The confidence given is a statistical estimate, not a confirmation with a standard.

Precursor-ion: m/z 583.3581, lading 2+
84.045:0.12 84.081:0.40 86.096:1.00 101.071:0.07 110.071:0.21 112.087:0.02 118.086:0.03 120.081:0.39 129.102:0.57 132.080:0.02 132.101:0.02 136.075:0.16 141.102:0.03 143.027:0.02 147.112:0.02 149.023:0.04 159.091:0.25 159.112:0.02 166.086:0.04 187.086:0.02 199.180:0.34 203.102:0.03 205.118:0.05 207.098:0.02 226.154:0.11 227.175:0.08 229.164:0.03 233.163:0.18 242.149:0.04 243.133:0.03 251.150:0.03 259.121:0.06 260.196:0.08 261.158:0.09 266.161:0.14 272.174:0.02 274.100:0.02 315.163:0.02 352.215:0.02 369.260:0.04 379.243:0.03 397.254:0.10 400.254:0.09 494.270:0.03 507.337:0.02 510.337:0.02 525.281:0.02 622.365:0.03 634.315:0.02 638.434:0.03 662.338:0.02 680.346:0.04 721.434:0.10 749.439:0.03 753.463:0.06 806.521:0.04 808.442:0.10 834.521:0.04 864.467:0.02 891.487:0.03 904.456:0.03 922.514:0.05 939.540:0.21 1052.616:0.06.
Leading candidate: LLWDKIHKL 0.99
PTMs: none
Calculated mass: 1164.7019 Da
Mass error: -0.2 ppm
Bonds covered: 8 of 8
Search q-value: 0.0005
Protein's organism: Homo sapiens
Residues whose order the peaks leave open: none
Peak labels: 84.081 = immonium K-NH3 | 86.096 = immonium L/I | 110.071 = immonium H | 132.101 = y1 | 159.091 = immonium W | 199.180 = a2 | 227.175 = b2 | 251.150 = IH internal | 260.196 = y2 | 266.161 = HK internal | 379.243 = y3-H2O | 397.254 = y3 | 494.270 = DKIH internal | 507.337 = KIHK internal | 510.337 = y4 | 638.434 = y5 | 753.463 = y6 | 922.514 = y7-NH3 | 939.540 = y7 | 1052.616 = y8

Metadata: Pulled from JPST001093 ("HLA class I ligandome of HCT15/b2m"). Species: Homo sapiens. There was no protease digestion in this experiment. Instrument for these spectra: Q Exactive.